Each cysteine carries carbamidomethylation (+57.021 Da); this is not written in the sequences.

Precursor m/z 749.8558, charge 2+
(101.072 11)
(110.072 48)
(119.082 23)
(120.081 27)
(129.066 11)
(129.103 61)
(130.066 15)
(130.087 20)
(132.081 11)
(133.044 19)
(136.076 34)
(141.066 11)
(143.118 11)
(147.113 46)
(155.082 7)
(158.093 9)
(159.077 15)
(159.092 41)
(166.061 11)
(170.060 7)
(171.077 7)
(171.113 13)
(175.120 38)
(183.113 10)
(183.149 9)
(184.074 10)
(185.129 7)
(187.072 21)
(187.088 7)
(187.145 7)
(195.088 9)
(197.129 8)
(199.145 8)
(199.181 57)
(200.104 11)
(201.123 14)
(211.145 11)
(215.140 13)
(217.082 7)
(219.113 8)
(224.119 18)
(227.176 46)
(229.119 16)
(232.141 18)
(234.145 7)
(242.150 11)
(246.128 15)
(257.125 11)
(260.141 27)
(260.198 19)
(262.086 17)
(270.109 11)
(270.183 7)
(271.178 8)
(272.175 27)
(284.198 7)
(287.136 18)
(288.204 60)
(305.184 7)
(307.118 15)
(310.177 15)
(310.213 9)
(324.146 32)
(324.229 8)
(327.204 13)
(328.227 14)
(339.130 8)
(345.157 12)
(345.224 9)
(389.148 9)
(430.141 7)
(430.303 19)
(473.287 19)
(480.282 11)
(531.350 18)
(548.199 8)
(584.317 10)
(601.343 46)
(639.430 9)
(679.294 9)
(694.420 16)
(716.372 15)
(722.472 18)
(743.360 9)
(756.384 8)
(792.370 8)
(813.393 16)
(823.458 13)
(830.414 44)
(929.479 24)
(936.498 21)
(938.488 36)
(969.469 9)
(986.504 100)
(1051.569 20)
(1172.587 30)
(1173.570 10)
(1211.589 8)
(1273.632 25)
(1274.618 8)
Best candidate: ADTCLDEYTGLIK (prob. 0.99)
Elemental formula: C64H103N15O24S
Precursor error: -3.4 ppm
Matched intensity: 21%
Source protein: Exosome complex exonuclease Rrp6 (NCU02256, Q7S5A8)
Location: 100-112
Stretches of unproven order: A1-D2, G10-L11
Assigned peaks: 147.113 (y1) | 260.198 (y2) | 430.303 (y4) | 531.350 (y5) | 694.420 (y6) | 823.458 (y7) | 938.488 (y8) | 1051.569 (y9) | 1211.589 (y10) | 187.072 (b2) | 129.103 (y1-18) | 130.087 (y1-17) | 270.109 (b3-18) | 430.141 (b4-18) | 159.077 (a2) | 133.044 (immonium C(cam)) | 136.076 (immonium Y)

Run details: Sample organism: Neurospora crassa. Experimental condition: strain: FGSC 2489; genotype: wild type; medium: Vogel's salts, pre-grown on 2% sucrose; treatment: cellobiose; dose: 0.5%; time: 2 minute. Proteolytic enzyme: trypsin. MS used: Q Exactive.